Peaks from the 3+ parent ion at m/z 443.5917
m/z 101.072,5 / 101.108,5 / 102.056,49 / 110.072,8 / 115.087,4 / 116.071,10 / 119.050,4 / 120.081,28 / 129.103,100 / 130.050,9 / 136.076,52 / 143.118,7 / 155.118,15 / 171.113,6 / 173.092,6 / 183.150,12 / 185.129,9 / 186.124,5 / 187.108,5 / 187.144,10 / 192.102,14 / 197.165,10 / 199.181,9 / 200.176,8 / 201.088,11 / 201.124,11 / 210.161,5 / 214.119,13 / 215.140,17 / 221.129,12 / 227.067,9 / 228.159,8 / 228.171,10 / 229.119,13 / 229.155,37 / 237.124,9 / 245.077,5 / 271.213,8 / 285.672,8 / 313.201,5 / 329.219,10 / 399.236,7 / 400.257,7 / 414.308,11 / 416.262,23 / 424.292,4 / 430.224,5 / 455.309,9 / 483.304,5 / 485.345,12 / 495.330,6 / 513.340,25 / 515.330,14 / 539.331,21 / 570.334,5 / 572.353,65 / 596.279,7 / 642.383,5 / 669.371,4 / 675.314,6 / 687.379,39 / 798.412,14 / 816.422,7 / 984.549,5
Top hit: KVTLAEDGVRGLA
Assignment confidence: 99%
Mods: none; Formula: C57H101N17O19; Calculated monoisotopic mass: 1327.7460 Da; Precursor error: +5.5 ppm; Explained intensity: 37%; Bonds covered: 7 of 12; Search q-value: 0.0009; Order taken from the database: K1-V2, L4-A5, R10-A13
Fragment assignments:
m/z 101.072,5 "n/a" / 101.108,5 "a1" / 102.056,49 "immonium E" / 110.072,8 "n/a" / 115.087,4 "n/a" / 116.071,10 "n/a" / 119.050,4 "n/a" / 120.081,28 "n/a" / 129.103,100 "n/a" / 130.050,9 "n/a" / 136.076,52 "n/a" / 143.118,7 "n/a" / 155.118,15 "n/a" / 171.113,6 "n/a" / 173.092,6 "n/a" / 183.150,12 "n/a" / 185.129,9 "y2-H2O" / 186.124,5 "n/a" / 187.108,5 "n/a" / 187.144,10 "n/a" / 192.102,14 "n/a" / 197.165,10 "n/a" / 199.181,9 "n/a" / 200.176,8 "a2" / 201.088,11 "n/a" / 201.124,11 "n/a" / 210.161,5 "b2-H2O" / 214.119,13 "n/a" / 215.140,17 "n/a" / 221.129,12 "n/a" / 227.067,9 "n/a" / 228.159,8 "n/a" / 228.171,10 "b2" / 229.119,13 "n/a" / 229.155,37 "n/a" / 237.124,9 "n/a" / 245.077,5 "n/a" / 271.213,8 "n/a" / 285.672,8 "n/a" / 313.201,5 "GVR internal" / 329.219,10 "b3" / 399.236,7 "y4-NH3" / 400.257,7 "n/a" / 414.308,11 "n/a" / 416.262,23 "y4" / 424.292,4 "b4-H2O" / 430.224,5 "n/a" / 455.309,9 "n/a" / 483.304,5 "n/a" / 485.345,12 "a5" / 495.330,6 "b5-H2O" / 513.340,25 "b5" / 515.330,14 "y5" / 539.331,21 "n/a" / 570.334,5 "n/a" / 572.353,65 "y6" / 596.279,7 "n/a" / 642.383,5 "b6" / 669.371,4 "y7-H2O" / 675.314,6 "n/a" / 687.379,39 "y7" / 798.412,14 "y8-H2O" / 816.422,7 "y8" / 984.549,5 "n/a"

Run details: Biological source: Macrostomum lignano. Conditions of this sample: strain: DV1; material: tail tissue; extract: deglycosylated. Digestion was done with Lys-N. Fragment spectra were generated by HCD and measured on Q Exactive.